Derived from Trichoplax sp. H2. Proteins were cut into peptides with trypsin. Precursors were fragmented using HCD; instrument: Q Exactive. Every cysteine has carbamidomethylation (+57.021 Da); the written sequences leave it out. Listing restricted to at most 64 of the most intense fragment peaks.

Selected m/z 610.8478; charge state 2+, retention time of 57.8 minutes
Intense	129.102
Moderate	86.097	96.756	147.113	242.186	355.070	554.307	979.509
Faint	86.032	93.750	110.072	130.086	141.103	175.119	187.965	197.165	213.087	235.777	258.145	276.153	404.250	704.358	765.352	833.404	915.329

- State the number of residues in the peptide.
  Peptide length = 10 residues.

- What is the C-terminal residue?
  Lysine (K).

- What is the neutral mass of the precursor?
  Using (m/z − 1.00728) × 2, the mass is 1219.681 Da.

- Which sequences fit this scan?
  1. IKGEEFIKEK (confidence 0.99)

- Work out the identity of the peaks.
  147.113 (y1) | 276.153 (y2) | 404.250 (y3) | 979.509 (y8) | 554.307 (y9²⁺) | 242.186 (b2) | 704.358 (b6) | 129.102 (y1-H2O) | 130.086 (y1-NH3) | 258.145 (y2-H2O) | 86.097 (imm(L/I))

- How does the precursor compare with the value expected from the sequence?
  The m/z should be 610.8479 in theory, so the error is -0.2 ppm.

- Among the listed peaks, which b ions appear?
  b2 and b6.

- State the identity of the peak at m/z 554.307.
  The peak at m/z 554.307 comes from y9²⁺, that is, the last 9 residues (KGEEFIKEK), charge 2+.